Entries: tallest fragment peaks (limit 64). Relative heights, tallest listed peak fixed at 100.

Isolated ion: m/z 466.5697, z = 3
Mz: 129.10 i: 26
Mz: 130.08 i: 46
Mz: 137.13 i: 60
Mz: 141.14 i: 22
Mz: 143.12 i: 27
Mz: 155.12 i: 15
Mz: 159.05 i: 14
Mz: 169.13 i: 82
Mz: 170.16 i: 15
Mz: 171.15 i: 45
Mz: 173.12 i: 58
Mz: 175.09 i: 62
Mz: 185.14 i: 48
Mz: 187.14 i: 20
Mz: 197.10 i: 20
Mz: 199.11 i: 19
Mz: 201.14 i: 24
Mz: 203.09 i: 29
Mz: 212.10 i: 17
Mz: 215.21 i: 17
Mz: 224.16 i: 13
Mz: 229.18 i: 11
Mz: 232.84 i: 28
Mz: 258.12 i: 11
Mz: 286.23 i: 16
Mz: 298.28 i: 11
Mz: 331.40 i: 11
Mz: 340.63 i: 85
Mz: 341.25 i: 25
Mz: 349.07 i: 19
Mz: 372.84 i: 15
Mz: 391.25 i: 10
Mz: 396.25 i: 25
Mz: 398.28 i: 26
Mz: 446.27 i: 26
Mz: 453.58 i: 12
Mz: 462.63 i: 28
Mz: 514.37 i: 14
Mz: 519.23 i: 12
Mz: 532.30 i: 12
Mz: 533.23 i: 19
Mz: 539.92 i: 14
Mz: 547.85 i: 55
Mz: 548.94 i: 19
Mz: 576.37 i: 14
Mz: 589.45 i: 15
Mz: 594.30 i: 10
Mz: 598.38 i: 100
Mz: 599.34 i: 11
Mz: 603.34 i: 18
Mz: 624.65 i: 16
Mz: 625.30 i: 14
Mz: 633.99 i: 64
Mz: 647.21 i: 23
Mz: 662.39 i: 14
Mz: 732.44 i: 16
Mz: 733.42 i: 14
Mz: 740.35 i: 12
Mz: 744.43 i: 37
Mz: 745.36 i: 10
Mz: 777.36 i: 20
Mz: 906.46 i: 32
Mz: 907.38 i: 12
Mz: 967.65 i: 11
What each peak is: 185.14 = y1 +R(+10.01), 232.84 = y3(2+) +LR(+10.01), 398.28 = y6(2+) +DSE, 462.63 = y7(2+) +E, 519.23 = y8(2+) +I, 547.85 = y9(2+) +G, 598.38 = y10(2+) +T, 633.99 = y11(2+) +A, 203.09 = b2 +MA, 603.34 = b6, 576.37 = y4-NH3, 662.39 = y5-H2O, 175.09 = a2, 340.63 = y5(2+) or y8-H2O(3+), 446.27 = y3-H2O or a5
Call: MATGIEDSELR(+10.01)R(+10.01)
Reliability: 99%
Modified residues: a heavy SILAC label on R11 and a heavy SILAC label on R12
Formula: C43[13C]12H96N10[15N]8O21S
Precursor error: -0.8 ppm
Explained intensity: 37%
Protein: Cullin-4A (CUL4A, Q13619)
Position in protein: 615-626
Neutral mass: 1396.687 Da
Stretches of unproven order: D7-E9, L10-R11

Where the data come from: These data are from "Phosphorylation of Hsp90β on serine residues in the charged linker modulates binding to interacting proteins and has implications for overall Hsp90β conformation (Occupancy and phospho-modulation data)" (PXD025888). Species of origin: Homo sapiens. Hsp90β immunopurified, SDS-PAGE, trypsin/LysC digestion, SILAC heavy reference mixed 1:1; or miST digestion with TiO2 phosphopeptide enrichment. Orbitrap Fusion, nanoLC C18, PRM or DDA. Source instrument: Orbitrap Fusion. MS2 resolution: low (0.5 m/z tolerance).